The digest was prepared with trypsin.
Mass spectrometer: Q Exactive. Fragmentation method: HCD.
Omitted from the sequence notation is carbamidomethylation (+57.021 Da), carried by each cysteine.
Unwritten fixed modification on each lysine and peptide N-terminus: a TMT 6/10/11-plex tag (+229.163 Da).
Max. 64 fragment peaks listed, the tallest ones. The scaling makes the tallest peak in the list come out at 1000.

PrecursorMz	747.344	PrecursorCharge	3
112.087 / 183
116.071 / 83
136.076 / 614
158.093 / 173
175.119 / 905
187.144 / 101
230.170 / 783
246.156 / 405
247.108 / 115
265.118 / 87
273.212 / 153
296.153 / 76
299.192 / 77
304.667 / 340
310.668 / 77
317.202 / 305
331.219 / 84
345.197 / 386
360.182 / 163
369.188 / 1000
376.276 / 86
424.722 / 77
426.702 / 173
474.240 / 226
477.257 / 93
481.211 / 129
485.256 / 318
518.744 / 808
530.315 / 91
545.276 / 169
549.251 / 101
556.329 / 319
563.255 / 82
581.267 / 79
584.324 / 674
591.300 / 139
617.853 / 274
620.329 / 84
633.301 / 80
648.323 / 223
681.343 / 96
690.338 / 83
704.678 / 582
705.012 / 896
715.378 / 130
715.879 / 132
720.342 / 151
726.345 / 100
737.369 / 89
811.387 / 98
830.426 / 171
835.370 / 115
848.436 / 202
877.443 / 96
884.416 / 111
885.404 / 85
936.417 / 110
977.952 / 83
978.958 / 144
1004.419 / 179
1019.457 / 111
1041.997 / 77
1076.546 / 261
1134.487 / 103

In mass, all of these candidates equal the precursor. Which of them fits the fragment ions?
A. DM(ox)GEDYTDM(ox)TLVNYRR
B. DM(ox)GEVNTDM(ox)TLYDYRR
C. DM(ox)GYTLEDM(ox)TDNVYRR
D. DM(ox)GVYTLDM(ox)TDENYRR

Answer: D, DM(ox)GVYTLDM(ox)TDENYRR.

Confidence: 99%
Labelled peaks: 112.087: imm R-NH3 | 136.076: imm Y | 158.093: y1-NH3 | 175.119: y1 | 230.170: intact tag | 296.153: y4-NH3++ | 304.667: y4++ | 317.202: a1 | 331.219: y2 | 345.197: b1 | 360.182: y5-H2O++ | 369.188: y5++ | 426.702: y6++ | 477.257: y3-NH3 | 485.256: b3-CH4SO | 549.251: b3 | 563.255: internal-ENYR | 584.324: b4-CH4SO | 591.300: y4-NH3 | 620.329: a4 | 648.323: b4 | 720.342: y5-NH3 | 737.369: y5 | 811.387: b5 | 835.370: y6-NH3 | 848.436: b6-CH4SO | 936.417: y7-NH3 | 1076.546: b8-CH4SO